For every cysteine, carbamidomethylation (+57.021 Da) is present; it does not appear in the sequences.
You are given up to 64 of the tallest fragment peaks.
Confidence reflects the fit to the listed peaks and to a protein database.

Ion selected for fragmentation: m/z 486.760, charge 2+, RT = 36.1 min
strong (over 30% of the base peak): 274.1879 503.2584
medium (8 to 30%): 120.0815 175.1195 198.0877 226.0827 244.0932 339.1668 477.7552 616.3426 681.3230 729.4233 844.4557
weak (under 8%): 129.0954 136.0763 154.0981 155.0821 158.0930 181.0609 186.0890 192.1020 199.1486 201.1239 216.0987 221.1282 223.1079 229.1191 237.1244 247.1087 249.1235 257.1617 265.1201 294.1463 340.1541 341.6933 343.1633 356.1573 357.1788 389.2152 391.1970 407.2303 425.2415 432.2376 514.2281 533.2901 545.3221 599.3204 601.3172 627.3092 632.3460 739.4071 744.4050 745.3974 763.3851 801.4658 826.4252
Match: QDLINDVR [very high, 99%]
Mods: none
Molecular formula: C40H69N13O15
Calculated monoisotopic mass: 971.5036 Da
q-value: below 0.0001
From protein: Sensory box/GGDEF domain/EAL domain protein (BruAb1_0503, Q57EP0)
Position in protein: 811-818
Species: Brucella abortus
Order not fixed by the main ion series: none
What each peak is: 158.0930 is y1-NH3, 175.1195 is y1, 201.1239 is int. DL-CO, 216.0987 is a2, 226.0827 is b2-H2O, 229.1191 is int. DL, 244.0932 is b2, 257.1617 is y2-NH3, 274.1879 is y2, 339.1668 is b3-H2O, 340.1541 is b3-NH3, 343.1633 is int. IND, 357.1788 is b3, 389.2152 is y3, 477.7552 is prec-H2O++, 503.2584 is y4, 599.3204 is y5-NH3, 616.3426 is y5, 681.3230 is b6-H2O, 729.4233 is y6, 844.4557 is y7

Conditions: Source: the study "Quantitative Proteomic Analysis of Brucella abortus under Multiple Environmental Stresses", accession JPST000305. The sample derives from Brucella abortus. Sample details: strain: 104-M; material: cells. The peptides come from proteins digested with trypsin. Measured on Q Exactive.